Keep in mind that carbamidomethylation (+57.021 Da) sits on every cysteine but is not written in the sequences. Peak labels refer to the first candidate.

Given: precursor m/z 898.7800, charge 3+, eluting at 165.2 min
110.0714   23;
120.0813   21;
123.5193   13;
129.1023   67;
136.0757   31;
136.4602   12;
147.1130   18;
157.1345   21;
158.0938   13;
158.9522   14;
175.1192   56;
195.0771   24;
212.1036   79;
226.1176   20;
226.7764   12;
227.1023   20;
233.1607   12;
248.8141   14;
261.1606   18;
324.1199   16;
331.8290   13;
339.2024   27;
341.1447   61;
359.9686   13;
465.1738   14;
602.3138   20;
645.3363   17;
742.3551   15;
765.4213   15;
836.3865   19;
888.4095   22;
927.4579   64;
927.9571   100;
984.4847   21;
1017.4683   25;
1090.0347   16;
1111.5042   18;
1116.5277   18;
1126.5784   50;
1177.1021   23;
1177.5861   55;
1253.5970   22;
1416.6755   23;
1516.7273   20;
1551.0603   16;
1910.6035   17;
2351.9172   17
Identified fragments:
110.0714 immonium H
136.0757 immonium Y
158.0938 y1-NH3
175.1192 y1
195.0771 b2-NH3
212.1036 b2
226.1176 internal PQ
227.1023 internal PE
324.1199 b3-NH3
339.2024 internal LPQ
341.1447 b3
645.3363 y7
888.4095 y9
927.4579 y17^2
927.9571 y17^2 M+1
1017.4683 y10
1116.5277 y11
1126.5784 y21^2
1177.1021 y22^2
1253.5970 y12
1416.6755 y13
What it could be:
1. NPETGLDLPQLVYHVENEGAAGVDR via the M+1 peak (0.90)
Modified residues: none | Elemental formula: C116H181N33O41 | Share of listed intensity explained: 59% | Bonds covered: 11 of 24 | Species: Homo sapiens | Precursor neutral mass: 2693.318 Da (M+1 peak)

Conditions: The sample was prepared from Homo sapiens. Sample conditions: material: cell line. Enzyme: trypsin. The technique used to fragment the peptides was HCD.